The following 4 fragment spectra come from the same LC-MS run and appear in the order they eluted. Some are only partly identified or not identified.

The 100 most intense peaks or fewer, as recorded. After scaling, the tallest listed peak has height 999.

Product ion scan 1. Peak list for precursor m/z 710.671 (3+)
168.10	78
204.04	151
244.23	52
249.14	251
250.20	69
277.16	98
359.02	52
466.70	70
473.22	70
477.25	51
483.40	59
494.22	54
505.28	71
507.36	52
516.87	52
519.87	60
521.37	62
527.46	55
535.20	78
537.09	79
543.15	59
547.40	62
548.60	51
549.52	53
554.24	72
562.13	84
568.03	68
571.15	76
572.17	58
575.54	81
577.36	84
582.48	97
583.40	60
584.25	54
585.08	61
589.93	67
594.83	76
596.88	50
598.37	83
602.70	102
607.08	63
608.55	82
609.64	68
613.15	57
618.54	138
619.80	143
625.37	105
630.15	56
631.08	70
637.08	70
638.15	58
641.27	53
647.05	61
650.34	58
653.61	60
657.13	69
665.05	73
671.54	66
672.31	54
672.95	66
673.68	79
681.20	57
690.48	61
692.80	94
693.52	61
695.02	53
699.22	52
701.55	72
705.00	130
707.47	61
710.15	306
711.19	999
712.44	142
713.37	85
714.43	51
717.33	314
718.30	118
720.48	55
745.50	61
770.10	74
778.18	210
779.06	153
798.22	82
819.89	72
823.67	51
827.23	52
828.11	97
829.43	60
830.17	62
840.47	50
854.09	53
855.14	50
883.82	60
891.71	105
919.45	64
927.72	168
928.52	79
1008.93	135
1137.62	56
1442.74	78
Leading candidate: LYAQVHGNGQSEKPDENDK picked at isotope +1 [0.40]; or LYAQVHGN(deam)GQSEKPDENDK [0.30]; or LYAQ(deam)VHGNGQSEKPDENDK [0.20]
Species: Mus musculus | Observed mass: 2128.991 Da (M+1 peak)
Peaks accounted for for the first candidate: 249.14 = a2, 277.16 = b2, 505.28 = y4, 618.54 = y17 3+, 681.20 = y12 2+, 717.33 = y6, 718.30 = y6 M+1, 778.18 = y14 2+, 891.71 = y16 2+, 1008.93 = y18 2+

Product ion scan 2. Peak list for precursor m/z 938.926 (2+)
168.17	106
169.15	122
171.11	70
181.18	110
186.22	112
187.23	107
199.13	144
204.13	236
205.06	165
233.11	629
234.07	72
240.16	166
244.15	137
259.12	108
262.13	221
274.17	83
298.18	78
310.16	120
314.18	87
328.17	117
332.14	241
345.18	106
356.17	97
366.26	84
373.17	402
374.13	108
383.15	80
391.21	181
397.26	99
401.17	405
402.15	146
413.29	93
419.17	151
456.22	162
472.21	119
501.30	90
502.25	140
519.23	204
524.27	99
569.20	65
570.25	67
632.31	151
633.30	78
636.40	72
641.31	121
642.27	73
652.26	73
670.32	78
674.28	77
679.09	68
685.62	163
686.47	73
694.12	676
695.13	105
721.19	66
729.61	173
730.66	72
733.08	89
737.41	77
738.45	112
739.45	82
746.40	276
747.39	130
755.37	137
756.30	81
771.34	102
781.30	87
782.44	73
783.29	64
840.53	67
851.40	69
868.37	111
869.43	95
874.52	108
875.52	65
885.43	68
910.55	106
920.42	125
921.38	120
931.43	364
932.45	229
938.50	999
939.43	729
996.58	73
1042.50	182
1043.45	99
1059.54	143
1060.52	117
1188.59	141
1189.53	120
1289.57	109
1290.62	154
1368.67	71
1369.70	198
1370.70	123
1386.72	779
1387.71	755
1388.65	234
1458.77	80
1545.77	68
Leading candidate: CEVSAPTEQGQNLQEDK picked at isotope +1 [0.95]
Molecular formula: C75H122N22O32S | Theoretical neutral mass: 1874.8316 Da | Species: Mus musculus | Observed mass: 1875.837 Da (M+1 peak)
Peaks accounted for: 233.11 = b2, 244.15 = y2-H2O, 262.13 = y2, 314.18 = b3-H2O, 332.14 = b3, 373.17 = y3-H2O, 391.21 = y3, 401.17 = b4-H2O, 402.15 = b4-H2O M+1, 419.17 = b4, 472.21 = b5-H2O, 501.30 = y4-H2O, 502.25 = y4-NH3, 519.23 = y4, 569.20 = b6-H2O, 632.31 = y5, 633.30 = y5 M+1, 670.32 = b7-H2O, 694.12 = y12 2+, 729.61 = y13 2+, 746.40 = y6, 747.39 = y6 M+1, 874.52 = y7, 875.52 = y7 M+1, 931.43 = y8, 932.45 = y8 M+1, 1042.50 = y9-NH3, 1043.45 = y9-NH3 M+1, 1059.54 = y9, 1060.52 = y9 M+1, 1188.59 = y10, 1189.53 = y10 M+1, 1289.57 = y11, 1368.67 = y12-H2O, 1386.72 = y12, 1387.71 = y12 M+1

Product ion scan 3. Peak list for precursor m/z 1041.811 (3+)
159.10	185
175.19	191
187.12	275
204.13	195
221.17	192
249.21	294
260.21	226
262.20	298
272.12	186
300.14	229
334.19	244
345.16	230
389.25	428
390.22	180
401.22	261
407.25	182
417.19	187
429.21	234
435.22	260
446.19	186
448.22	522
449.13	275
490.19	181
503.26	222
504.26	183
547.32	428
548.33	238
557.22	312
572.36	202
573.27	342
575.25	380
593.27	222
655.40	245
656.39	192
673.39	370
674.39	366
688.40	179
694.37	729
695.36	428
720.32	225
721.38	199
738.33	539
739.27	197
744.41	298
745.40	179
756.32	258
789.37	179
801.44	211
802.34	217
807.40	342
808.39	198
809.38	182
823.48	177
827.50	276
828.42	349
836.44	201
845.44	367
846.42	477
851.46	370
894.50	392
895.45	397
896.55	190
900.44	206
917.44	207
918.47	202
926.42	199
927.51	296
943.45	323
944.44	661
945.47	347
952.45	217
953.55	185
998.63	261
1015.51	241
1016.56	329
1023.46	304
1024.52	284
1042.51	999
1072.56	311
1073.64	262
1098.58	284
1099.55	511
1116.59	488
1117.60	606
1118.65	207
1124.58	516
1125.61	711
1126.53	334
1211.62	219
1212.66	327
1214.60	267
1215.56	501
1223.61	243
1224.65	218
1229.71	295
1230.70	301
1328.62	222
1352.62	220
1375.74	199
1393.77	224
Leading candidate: GLTFASDGSFPSDEGSSQEVTESLFVGESR picked at isotope +1 [0.98]
Molecular formula: C133H200N34O53 | Theoretical neutral mass: 3121.4000 Da | Species: Mus musculus | Observed mass: 3122.411 Da (M+1 peak)
Peaks accounted for: 175.19 = y1, 262.20 = y2, 272.12 = b3, 448.22 = y4, 490.19 = b5, 547.32 = y5, 694.37 = y6, 695.36 = y6 M+1, 789.37 = y7-H2O, 807.40 = y7, 808.39 = y7 M+1, 836.44 = b9, 894.50 = y8, 1023.46 = y9, 1124.58 = y10, 1223.61 = y11, 1224.65 = y11 M+1, 1352.62 = y12 or y26 2+

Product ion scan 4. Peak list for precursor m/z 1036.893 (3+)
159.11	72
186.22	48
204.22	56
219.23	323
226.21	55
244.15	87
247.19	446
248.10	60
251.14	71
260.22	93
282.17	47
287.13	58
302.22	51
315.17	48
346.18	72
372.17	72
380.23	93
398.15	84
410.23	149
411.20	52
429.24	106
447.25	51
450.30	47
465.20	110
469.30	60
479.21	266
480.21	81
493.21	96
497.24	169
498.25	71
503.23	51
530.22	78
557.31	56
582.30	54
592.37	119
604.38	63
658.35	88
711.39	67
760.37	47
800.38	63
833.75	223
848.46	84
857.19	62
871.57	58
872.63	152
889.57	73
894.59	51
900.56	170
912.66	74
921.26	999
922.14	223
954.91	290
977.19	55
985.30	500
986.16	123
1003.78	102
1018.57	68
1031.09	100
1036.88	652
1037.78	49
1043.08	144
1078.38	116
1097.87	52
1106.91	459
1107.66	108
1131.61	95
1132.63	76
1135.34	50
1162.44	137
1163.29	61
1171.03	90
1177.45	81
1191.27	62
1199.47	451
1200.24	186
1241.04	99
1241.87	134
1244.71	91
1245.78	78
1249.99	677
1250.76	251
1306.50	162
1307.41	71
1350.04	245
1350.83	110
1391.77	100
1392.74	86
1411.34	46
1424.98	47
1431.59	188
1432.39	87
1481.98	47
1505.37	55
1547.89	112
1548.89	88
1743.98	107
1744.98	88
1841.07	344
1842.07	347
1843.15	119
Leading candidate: VFYSITGQGADKPPVGVFIIERETGWLK picked at isotope +1 [0.90]; or VFYSITGQ(deam)GADKPPVGVFIIERETGWLK [0.10]
Molecular formula: C146H223N35O40 | Theoretical neutral mass: 3106.6492 Da | Species: Mus musculus | Observed mass: 3107.657 Da (M+1 peak)
Peaks accounted for for the first candidate: 159.11 = imm(W), 219.23 = a2, 247.19 = b2, 260.22 = y2, 410.23 = b3, 411.20 = b3 M+1, 429.24 = y3-NH3, 469.30 = a4, 479.21 = b4-H2O, 480.21 = b4-H2O M+1, 497.24 = b4, 498.25 = b4 M+1, 503.23 = y4, 592.37 = b5-H2O, 604.38 = y5, 711.39 = b6, 833.75 = y23 3+, 872.63 = y15 2+, 889.57 = y7, 900.56 = y25 3+, 921.26 = y16 2+, 954.91 = y26 3+, 985.30 = y17 2+, 1003.78 = y27 3+, 1018.57 = y8, 1043.08 = y18 2+, 1078.38 = y19 2+, 1106.91 = y20 2+, 1131.61 = y9, 1132.63 = y9 M+1, 1171.03 = y21 2+, 1199.47 = y22 2+, 1244.71 = y10, 1245.78 = y10 M+1, 1249.99 = y23 2+, 1306.50 = y24 2+, 1350.04 = y25 2+, 1391.77 = y11, 1392.74 = y11 M+1, 1424.98 = b26 2+, 1431.59 = y26 2+, 1547.89 = y13, 1548.89 = y13 M+1, 1743.98 = y15, 1744.98 = y15 M+1, 1841.07 = y16, 1842.07 = y16 M+1

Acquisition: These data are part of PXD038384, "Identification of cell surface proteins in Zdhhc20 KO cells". The analysed material came from Mus musculus. Cell surface proteins biotinylated with Sulfo-NHS-SS-biotin and enriched, then digested; about 1 µg loaded on Evotips and separated on an Evosep One (15 cm column, 44 min) coupled to an Orbitrap Fusion Lumos, positive mode, with ion trap CID MS2. Sample conditions: material: pancreatic cancer cells; genotype: wild type (parental); extract: cell surface biotinylation enrichment. The digesting enzyme was trypsin. Spectra were recorded on Orbitrap Fusion Lumos using HCD fragmentation. Fragment masses are of low resolution, good to about 0.5 m/z.